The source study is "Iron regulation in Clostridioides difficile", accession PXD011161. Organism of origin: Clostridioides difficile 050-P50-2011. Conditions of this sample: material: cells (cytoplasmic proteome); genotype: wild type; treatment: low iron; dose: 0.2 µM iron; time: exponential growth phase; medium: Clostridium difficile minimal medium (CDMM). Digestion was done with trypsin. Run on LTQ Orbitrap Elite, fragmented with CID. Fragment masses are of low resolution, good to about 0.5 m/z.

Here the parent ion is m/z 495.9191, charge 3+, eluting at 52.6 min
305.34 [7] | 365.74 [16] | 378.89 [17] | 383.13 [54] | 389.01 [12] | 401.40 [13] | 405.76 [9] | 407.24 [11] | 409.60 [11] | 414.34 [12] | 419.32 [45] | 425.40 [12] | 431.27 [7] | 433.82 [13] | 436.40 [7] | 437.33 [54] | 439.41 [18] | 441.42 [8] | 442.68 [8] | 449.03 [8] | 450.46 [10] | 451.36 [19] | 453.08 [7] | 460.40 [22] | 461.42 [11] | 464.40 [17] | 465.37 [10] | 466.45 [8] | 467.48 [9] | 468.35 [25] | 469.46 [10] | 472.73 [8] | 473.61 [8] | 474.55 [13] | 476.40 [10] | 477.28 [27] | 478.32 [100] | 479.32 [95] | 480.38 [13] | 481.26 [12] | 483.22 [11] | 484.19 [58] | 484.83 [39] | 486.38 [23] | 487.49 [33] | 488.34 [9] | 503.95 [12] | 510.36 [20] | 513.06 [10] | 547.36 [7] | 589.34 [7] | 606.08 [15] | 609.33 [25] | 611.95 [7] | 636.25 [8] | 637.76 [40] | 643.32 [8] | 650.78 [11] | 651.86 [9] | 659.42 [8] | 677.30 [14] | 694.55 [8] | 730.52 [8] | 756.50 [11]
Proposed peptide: KIGDGGMAFVYEAK (prob. 75%)
Peak annotations: 609.33: y5, 510.36: y4 or b6-18, 439.41: b9^2+, 365.74: b8^2+, 414.34: y7^2+ or b4, 756.50: y6, 659.42: b7, 305.34: y5^2+